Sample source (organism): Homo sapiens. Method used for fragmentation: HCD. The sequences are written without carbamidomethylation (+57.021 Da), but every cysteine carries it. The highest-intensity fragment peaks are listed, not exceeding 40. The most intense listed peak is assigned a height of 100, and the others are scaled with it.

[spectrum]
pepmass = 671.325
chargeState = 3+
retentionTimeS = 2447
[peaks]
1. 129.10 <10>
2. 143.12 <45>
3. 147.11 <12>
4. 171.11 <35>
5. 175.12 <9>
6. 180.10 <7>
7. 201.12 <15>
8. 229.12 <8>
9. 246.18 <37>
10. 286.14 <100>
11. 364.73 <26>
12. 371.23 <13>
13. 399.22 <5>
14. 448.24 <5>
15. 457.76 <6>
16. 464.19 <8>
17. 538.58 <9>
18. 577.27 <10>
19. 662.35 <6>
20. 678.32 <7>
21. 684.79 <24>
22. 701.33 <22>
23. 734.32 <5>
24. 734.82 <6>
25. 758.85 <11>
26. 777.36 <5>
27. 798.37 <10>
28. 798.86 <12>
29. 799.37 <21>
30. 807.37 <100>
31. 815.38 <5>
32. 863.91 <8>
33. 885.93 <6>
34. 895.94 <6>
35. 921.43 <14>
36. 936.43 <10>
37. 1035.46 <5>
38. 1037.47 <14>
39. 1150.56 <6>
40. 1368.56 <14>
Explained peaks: 147.11 is y1 +K, 246.18 is y2 +V, 448.24 is y4 +SD, 799.37 is y7 +GYM, 936.43 is y8 +H, 1037.47 is y9 +T, 1150.56 is y10 +L, 701.33 is y13++ +GGH, 758.85 is y14++ +D, 807.37 is y15++ +P, 863.91 is y16++ +L, 921.43 is y17++ +D, 171.11 is b2 +GL, 286.14 is b3 +D, 399.22 is b4 +L, 129.10 is y1-H2O, 798.37 is y15-H2O++, 798.86 is y15-NH3++, 143.12 is a2, 371.23 is a4, 201.12 is internal LD-CO, 229.12 is internal LD, 464.19 is internal PDGGH, 577.27 is internal PDGGHL
Suggested sequence: GLDLPDGGHLTHGYMSDVK, probability 99%
Modified residues: none; Formula: C87H134N24O29S; Calculated monoisotopic mass: 2010.9469 Da; Backbone bonds with an ion: 12 of 18; Protein match: Serine hydroxymethyltransferase, mitochondrial (SHMT2, P34897); Location: 163-181; Protein's organism: Homo sapiens; Order not fixed by the main ion series: G1-L2, G7-H9, G13-M15, S16-D17